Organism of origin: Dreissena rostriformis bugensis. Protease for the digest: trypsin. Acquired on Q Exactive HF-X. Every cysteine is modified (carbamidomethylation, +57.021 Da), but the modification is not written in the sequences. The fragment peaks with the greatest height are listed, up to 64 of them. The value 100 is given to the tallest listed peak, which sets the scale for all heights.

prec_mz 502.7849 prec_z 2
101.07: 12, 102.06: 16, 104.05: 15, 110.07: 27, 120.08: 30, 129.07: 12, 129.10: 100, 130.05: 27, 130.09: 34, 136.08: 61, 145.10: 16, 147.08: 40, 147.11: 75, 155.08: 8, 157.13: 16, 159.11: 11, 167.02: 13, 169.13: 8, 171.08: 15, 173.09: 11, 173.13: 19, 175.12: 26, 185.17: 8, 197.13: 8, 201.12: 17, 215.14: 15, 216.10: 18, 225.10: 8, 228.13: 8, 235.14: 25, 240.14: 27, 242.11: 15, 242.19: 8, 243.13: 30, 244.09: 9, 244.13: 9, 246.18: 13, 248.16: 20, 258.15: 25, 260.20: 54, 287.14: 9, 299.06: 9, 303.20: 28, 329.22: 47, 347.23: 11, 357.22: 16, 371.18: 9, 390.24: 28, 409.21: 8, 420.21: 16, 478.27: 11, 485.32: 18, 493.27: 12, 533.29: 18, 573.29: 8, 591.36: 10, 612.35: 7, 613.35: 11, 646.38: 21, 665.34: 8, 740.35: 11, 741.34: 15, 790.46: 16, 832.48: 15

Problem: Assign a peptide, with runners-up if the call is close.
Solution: ATSVLLGDTK
Conf.: very high

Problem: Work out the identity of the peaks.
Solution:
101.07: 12 unassigned, 102.06: 16 unassigned, 104.05: 15 unassigned, 110.07: 27 unassigned, 120.08: 30 unassigned, 129.07: 12 unassigned, 129.10: 100 y1-H2O, 130.05: 27 unassigned, 130.09: 34 y1-NH3, 136.08: 61 unassigned, 145.10: 16 a2, 147.08: 40 unassigned, 147.11: 75 y1, 155.08: 8 b2-H2O, 157.13: 16 unassigned, 159.11: 11 unassigned, 167.02: 13 unassigned, 169.13: 8 unassigned, 171.08: 15 unassigned, 173.09: 11 b2, 173.13: 19 unassigned, 175.12: 26 unassigned, 185.17: 8 unassigned, 197.13: 8 unassigned, 201.12: 17 unassigned, 215.14: 15 unassigned, 216.10: 18 unassigned, 225.10: 8 unassigned, 228.13: 8 unassigned, 235.14: 25 unassigned, 240.14: 27 unassigned, 242.11: 15 b3-H2O, 242.19: 8 unassigned, 243.13: 30 unassigned, 244.09: 9 unassigned, 244.13: 9 unassigned, 246.18: 13 unassigned, 248.16: 20 y2, 258.15: 25 y5-H2O++, 260.20: 54 unassigned, 287.14: 9 unassigned, 299.06: 9 unassigned, 303.20: 28 unassigned, 329.22: 47 unassigned, 347.23: 11 unassigned, 357.22: 16 unassigned, 371.18: 9 unassigned, 390.24: 28 unassigned, 409.21: 8 unassigned, 420.21: 16 y4, 478.27: 11 unassigned, 485.32: 18 unassigned, 493.27: 12 unassigned, 533.29: 18 y5, 573.29: 8 unassigned, 591.36: 10 unassigned, 612.35: 7 unassigned, 613.35: 11 unassigned, 646.38: 21 y6, 665.34: 8 unassigned, 740.35: 11 unassigned, 741.34: 15 unassigned, 790.46: 16 unassigned, 832.48: 15 y8

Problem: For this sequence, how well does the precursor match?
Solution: Calculated m/z: 502.7848; error: +0.3 ppm.

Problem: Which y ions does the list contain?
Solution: y1, y2, y4, y5, y6 and y8.

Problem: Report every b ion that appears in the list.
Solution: b2.